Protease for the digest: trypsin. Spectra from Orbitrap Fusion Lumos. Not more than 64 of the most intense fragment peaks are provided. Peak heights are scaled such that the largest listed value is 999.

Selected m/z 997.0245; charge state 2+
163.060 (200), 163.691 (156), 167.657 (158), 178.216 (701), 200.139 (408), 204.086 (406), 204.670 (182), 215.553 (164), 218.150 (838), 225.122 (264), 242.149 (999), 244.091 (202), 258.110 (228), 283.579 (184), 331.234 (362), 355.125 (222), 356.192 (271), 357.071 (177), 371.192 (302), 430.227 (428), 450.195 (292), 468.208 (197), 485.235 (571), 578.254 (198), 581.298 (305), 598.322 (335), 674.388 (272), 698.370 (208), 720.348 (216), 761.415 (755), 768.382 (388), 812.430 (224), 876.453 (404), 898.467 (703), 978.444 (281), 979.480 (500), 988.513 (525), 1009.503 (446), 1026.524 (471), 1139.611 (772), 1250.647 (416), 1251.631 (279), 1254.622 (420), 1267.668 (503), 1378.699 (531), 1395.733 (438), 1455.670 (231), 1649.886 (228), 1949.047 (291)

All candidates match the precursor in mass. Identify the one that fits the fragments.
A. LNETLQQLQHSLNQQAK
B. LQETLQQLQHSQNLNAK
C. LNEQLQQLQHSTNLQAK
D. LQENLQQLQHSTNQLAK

Final answer: D, LQENLQQLQHSTNQLAK. Series b and y, matched ions: 1 for A, 5 for B, 11 for C and 15 for D.

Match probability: 0.99
Labelled peaks:
* 218.150 = y2
* 331.234 = y3
* 674.388 = y6
* 761.415 = y7
* 898.467 = y8
* 1026.524 = y9
* 1139.611 = y10
* 1267.668 = y11
* 1395.733 = y12
* 698.370 = y12++
* 876.453 = y15++
* 242.149 = b2
* 371.192 = b3
* 485.235 = b4
* 598.322 = b5
* 200.139 = y2-H2O
* 1009.503 = y9-NH3
* 1250.647 = y11-NH3
* 1378.699 = y12-NH3
* 225.122 = b2-NH3
* 468.208 = b4-NH3
* 581.298 = b5-NH3
* 988.513 = precursor-NH3++
* 244.091 = internal EN
* 258.110 = internal QE
* 356.192 = internal NLQ